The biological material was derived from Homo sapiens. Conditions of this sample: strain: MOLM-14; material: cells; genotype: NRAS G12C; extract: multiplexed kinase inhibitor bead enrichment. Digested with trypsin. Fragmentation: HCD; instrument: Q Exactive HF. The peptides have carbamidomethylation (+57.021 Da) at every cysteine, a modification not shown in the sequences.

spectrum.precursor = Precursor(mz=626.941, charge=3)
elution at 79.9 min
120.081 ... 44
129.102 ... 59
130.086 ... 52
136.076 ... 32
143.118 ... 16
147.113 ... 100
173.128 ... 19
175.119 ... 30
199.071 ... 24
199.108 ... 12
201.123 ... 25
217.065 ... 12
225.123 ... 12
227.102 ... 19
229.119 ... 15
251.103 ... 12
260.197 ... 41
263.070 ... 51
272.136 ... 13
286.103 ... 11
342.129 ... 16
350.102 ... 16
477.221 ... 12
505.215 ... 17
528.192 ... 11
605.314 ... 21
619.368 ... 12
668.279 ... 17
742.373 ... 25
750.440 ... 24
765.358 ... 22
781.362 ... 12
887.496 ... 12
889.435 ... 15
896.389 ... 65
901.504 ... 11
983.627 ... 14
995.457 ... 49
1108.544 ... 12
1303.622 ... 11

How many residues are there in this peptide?
It has 16 residues.

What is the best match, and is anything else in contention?
M[Oxidation]DSPEDADLFHSEEIK
P(correct): 99%

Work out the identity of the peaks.
147.113 y1 | 260.197 y2 | 605.314 y5 | 742.373 y6 | 889.435 y7 | 1303.622 y11 | 765.358 y13^2+ | 263.070 b2 | 350.102 b3 | 129.102 y1-H2O | 130.086 y1-NH3 | 199.071 b2-CH4SO | 286.103 b3-CH4SO | 199.108 internal-PE-CO | 201.123 internal-DL-CO | 227.102 internal-PE | 229.119 internal-DL | 342.129 internal-PED | 528.192 internal-PEDAD | 120.081 immonium F

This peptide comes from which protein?
5'-AMP-activated protein kinase subunit beta-1 (PRKAB1, Q9Y478), residues 38 to 53.